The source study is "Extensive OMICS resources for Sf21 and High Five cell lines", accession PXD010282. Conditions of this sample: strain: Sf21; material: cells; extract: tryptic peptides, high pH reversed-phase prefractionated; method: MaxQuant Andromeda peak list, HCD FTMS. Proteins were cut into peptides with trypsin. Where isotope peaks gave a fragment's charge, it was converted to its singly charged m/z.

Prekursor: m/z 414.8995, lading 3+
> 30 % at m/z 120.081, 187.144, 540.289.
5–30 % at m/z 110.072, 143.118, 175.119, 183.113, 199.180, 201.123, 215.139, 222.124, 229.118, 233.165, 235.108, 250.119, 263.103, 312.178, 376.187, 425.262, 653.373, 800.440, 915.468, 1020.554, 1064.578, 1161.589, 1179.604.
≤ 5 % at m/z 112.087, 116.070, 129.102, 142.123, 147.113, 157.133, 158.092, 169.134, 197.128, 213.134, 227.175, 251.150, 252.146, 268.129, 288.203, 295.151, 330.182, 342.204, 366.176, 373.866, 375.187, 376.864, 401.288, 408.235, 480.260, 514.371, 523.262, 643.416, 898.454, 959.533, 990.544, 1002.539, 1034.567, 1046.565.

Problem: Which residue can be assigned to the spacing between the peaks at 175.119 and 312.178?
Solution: The step is 137.059; histidine (H) has residue mass 137.059 and matches it.

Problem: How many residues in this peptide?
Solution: 10 residues in total.

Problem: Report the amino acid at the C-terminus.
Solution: It is arginine (R).

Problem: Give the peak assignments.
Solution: y(1) 175.119; y(2) 312.178; y(3) 425.262; y(3)^2 213.134; y(4) 540.289; y(5) 653.373; y(6) 800.440; y(7) 915.468; b(2) 215.139; y(1)-NH3 158.092; y(2)-NH3 295.151; y(3)-NH3 408.235; y(4)-NH3 523.262; b(2)-H2O 197.128; a(2) 187.144; LL-CO internal 199.180; LD-CO internal 201.123; LL internal 227.175; LD internal 229.118; DF-CO internal 235.108; LH internal 251.150; DF internal 263.103; LLD internal 342.204; DLH internal 366.176; LDF internal 376.187; imm. H 110.072; imm. R-NH3 112.087; imm. F 120.081

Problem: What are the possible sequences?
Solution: TLLDFLDLHR (prob. 0.99)